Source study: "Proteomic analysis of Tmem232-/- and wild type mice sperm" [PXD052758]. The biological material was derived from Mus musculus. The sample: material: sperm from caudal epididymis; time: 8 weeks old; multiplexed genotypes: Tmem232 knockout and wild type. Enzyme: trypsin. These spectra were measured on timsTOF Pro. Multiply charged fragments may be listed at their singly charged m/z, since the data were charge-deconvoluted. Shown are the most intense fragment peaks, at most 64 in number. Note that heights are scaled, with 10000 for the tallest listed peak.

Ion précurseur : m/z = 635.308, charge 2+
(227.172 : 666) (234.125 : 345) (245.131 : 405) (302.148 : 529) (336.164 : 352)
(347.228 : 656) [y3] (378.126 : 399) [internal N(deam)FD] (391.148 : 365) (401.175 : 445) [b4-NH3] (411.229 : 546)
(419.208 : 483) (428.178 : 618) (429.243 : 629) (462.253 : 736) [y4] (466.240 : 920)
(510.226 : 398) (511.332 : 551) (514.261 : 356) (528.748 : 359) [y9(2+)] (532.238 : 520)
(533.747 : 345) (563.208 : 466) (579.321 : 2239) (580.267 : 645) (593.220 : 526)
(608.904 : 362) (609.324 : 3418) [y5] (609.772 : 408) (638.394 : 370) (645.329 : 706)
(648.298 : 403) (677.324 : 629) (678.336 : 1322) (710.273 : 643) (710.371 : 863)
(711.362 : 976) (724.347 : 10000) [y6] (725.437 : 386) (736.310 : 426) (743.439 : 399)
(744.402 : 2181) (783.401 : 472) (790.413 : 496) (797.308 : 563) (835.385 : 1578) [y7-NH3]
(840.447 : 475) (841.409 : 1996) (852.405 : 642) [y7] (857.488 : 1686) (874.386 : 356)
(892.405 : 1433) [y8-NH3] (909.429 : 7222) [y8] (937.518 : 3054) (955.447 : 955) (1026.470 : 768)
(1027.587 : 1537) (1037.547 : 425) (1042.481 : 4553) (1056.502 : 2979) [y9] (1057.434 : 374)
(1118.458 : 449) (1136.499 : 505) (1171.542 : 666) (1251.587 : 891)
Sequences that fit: {"VNFGQN(deam)FDSLK": "99%"}
PTMs: deamidation on N6; Formula: C57H84N14O19; Calculated mass: 1268.6037 Da; Share of listed intensity explained: 41%; Cleavages seen: 7 of 10; Observed mass: 1268.601 Da; Residues the ladder does not order: V1-N2, S9-K11